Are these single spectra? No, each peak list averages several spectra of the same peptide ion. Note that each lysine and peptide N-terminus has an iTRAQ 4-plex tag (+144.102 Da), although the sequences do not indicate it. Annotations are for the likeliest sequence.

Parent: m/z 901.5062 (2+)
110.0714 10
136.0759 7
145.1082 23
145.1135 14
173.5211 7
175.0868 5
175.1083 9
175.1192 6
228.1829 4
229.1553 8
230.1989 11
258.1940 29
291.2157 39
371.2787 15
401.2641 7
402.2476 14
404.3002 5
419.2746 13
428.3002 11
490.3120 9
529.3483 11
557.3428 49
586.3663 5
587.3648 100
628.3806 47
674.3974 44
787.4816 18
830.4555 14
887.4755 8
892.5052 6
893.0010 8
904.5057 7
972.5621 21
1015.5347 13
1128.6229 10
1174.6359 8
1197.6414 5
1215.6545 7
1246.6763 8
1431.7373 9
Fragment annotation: 145.1082 is whole tag; 230.1989 is a1; 258.1940 is b1; 291.2157 is y1; 371.2787 is b2; 401.2641 is y2-H2O; 402.2476 is y2-NH3; 419.2746 is y2; 428.3002 is b3; 490.3120 is y3; 529.3483 is a4; 557.3428 is b4; 587.3648 is y4; 628.3806 is b5; 674.3974 is y5; 787.4816 is y6; 830.4555 is b6; 887.4755 is b7; 892.5052 is prec-H2O++; 893.0010 is prec-NH3++; 972.5621 is y8; 1015.5347 is b8; 1128.6229 is b9; 1174.6359 is y9; 1197.6414 is b10-H2O; 1215.6545 is b10; 1431.7373 is y12
Suggested sequence: LIGEAW[Oxidation]GQLSPAQK [very high, 99%]
Formula: C76[13C]6H132N20[15N]2O23 | Calculated monoisotopic mass: 1800.9978 Da | Intensity explained: 85% | Cleavages seen: 13 of 13 | Order not shown by the fragments: none

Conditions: Sample from Plasmodium falciparum. Fragmentation by HCD.